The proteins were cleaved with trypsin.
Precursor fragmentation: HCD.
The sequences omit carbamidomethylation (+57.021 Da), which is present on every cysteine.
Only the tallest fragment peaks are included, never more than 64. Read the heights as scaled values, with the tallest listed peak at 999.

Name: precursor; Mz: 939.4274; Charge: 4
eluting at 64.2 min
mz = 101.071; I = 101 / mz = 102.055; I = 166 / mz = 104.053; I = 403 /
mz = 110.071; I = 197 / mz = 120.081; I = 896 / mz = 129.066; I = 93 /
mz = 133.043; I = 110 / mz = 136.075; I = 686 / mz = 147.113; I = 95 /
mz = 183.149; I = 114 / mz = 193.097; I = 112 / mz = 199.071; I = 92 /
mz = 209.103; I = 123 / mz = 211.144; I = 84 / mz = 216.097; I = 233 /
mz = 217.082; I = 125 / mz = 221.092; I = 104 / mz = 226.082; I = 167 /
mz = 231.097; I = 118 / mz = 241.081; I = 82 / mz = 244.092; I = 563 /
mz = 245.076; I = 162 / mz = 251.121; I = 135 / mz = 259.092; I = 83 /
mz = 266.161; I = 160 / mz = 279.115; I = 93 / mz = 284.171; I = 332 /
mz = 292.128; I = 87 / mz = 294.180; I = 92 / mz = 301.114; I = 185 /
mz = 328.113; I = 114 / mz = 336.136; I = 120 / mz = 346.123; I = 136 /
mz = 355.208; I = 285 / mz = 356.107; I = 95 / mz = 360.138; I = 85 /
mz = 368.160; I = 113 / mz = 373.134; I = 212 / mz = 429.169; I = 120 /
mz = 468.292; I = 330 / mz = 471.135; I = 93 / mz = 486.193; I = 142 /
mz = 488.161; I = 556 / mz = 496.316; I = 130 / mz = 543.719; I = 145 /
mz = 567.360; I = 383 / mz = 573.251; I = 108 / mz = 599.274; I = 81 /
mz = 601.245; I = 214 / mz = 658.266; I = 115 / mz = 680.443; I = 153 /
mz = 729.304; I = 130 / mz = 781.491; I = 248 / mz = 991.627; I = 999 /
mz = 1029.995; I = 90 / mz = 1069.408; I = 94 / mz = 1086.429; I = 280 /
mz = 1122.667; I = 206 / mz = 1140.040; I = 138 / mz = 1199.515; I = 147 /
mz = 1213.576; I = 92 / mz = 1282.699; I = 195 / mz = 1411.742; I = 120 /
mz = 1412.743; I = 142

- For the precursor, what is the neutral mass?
  3753.680 Da [(m/z − 1.00728) × 4].

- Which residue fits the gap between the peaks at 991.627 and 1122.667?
  The observed gap, 131.040, agrees with the residue mass of methionine (M), 131.040.

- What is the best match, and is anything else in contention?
  1. NEEDIGAGDQGLMFGYATDETEECMPLTIVLAHK (99%)

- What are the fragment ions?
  {"immonium Q": 101.071, "immonium E": 102.055, "immonium M": 104.053, "immonium H": 110.071, "immonium F": 120.081, "int(GA)": 129.066, "immonium C(cam)": 133.043, "immonium Y": 136.075, "y1": 147.113, "int(PL-CO)": 183.149, "int(GY-CO)": 193.097, "int(TD-H2O)": 199.071, "int(AH)": 209.103, "int(PL)": 211.144, "a2": 216.097, "int(TD)": 217.082, "int(GY)": 221.092, "b2-H2O": 226.082, "int(ET)": 231.097, "int(EE-H2O)": 241.081, "b2": 244.092, "int(ED)": 245.076, "int(MF-CO)": 251.121, "int(EE)": 259.092, "y2-H2O": 266.161, "int(MF)": 279.115, "y2": 284.171, "int(GYA)": 292.128, "int(GDQ)": 301.114, "int(TDE-H2O)": 328.113, "int(MFG)": 336.136, "int(TDE)": 346.123, "y3": 355.208, "b3-NH3": 356.107, "int(ETE)": 360.138, "int(FGY)": 368.160, "b3": 373.134, "y4": 468.292, "b4-NH3": 471.135, "b4": 488.161, "y9²⁺": 496.316, "y5": 567.360, "a5": 573.251, "b5": 601.245, "b6": 658.266, "y6": 680.443, "b7": 729.304, "y7": 781.491, "y9": 991.627, "b11-NH3": 1069.408, "b11": 1086.429, "y10": 1122.667, "b12": 1199.515, "y11": 1282.699, "y12": 1411.742, "y12 M+1": 1412.743}

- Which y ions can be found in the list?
  y1, y2, y3, y4, y5, y6, y7, y9, y10, y11 and y12.

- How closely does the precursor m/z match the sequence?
  Against the calculated m/z of 939.4285, the error is -1.2 ppm.

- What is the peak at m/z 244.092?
  Ion b2 is the peak at m/z 244.092: the first 2 residues (NE), charge 1+.

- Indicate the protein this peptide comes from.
  S-adenosylmethionine synthase isoform type-2 (MAT2A, P31153), residues 126 to 159.